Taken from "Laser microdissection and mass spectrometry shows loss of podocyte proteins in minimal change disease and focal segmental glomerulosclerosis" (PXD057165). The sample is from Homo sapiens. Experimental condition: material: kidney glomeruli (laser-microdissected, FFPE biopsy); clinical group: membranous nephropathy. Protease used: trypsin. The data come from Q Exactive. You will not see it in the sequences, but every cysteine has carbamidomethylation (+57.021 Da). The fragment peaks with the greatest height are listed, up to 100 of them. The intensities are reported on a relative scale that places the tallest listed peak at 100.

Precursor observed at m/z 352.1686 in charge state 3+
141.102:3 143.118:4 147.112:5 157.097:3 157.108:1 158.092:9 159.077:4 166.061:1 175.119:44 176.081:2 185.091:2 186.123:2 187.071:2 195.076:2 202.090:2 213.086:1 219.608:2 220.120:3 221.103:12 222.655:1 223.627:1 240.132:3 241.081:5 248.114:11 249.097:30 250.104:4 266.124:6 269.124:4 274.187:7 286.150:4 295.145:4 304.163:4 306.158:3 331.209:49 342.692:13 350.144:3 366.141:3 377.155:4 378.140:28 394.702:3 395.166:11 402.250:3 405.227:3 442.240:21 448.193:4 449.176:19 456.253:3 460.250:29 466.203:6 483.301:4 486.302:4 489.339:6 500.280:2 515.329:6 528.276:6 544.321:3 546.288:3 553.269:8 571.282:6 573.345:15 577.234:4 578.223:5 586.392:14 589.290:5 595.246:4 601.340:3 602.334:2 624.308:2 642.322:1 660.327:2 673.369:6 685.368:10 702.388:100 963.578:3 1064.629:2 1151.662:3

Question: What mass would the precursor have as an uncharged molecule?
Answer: First m/z − 1.00728, then × 3: 1053.484 Da.

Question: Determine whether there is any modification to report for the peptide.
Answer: Negative.

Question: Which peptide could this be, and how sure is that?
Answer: QHEAEEGVR
Reliability: 0.99

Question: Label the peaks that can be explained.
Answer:
mz,ion
157.097,internal GV
157.108,y1-H2O
158.092,y1-NH3
159.077,internal EG-CO
175.119,y1
187.071,internal EG
248.114,b2-H2O
249.097,b2-NH3
266.124,b2
274.187,y2
331.209,y3
377.155,b3-H2O
378.140,b3-NH3
395.166,b3
442.240,y4-H2O
448.193,b4-H2O
449.176,b4-NH3
460.250,y4
466.203,b4
571.282,y5-H2O
577.234,b5-H2O
578.223,b5-NH3
589.290,y5
595.246,b5
642.322,y6-H2O
660.327,y6

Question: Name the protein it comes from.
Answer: Plectin (PLEC, Q15149), residues 2696 to 2704.